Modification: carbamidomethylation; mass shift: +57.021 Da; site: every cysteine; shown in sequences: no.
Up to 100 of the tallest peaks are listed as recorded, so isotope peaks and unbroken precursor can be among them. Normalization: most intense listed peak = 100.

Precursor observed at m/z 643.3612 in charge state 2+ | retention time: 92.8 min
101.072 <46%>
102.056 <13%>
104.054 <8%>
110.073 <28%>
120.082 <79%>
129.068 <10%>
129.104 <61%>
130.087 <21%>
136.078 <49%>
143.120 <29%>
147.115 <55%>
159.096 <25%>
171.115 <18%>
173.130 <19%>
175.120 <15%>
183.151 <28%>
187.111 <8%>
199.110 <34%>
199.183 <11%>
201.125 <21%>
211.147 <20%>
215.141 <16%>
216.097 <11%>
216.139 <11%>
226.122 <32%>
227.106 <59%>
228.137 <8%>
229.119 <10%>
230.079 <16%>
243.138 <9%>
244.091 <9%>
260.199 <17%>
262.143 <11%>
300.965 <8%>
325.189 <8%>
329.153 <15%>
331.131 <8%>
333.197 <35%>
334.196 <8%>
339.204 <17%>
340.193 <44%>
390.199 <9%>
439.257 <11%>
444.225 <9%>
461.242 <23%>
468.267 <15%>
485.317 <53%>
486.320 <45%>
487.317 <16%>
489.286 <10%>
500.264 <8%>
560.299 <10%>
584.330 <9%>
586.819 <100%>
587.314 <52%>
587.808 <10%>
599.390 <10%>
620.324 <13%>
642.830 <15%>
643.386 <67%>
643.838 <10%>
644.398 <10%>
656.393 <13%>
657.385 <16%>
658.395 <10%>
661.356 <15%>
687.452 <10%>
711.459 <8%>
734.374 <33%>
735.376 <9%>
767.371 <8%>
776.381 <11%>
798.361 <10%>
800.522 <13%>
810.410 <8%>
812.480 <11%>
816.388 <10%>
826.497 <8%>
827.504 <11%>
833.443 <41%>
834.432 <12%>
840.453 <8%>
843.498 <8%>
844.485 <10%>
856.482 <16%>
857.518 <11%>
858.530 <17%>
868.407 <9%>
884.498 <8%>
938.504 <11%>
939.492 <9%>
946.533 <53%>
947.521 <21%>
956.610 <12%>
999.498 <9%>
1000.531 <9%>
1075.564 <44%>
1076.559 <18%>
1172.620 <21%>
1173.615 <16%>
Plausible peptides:
- IPELVNMGVWK, 0.99
Mods: none | Intensity explained: 34% | Protein: Complement C3 (C3, Q2UVX4) | Residues: 194-204 | Termini: one end was not made by the enzyme | Order not shown by the fragments: G8-V9
Peak assignments:
147.115  y1
333.197  y2
489.286  y4
620.324  y5
734.374  y6
833.443  y7
946.533  y8
1075.564  y9
1172.620  y10
586.819  y10^2+
211.147  b2
340.193  b3
129.104  y1-H2O
130.087  y1-NH3
183.151  a2
439.257  int(PELV)
102.056  immonium E
104.054  immonium M
159.096  immonium W
735.376  y6 isotope
1076.559  y9 isotope
1173.615  y10 isotope

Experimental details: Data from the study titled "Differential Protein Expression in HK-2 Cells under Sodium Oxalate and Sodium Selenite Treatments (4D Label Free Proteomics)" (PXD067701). Derived from Homo sapiens. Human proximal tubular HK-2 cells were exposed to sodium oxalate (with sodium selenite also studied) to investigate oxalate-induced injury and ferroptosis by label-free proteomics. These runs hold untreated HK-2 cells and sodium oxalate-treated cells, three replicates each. Experimental condition: strain: HK-2; material: cells; treatment: sodium oxalate. The enzyme used for digestion was trypsin. Instrument used: Q Exactive. Fragmentation used: HCD.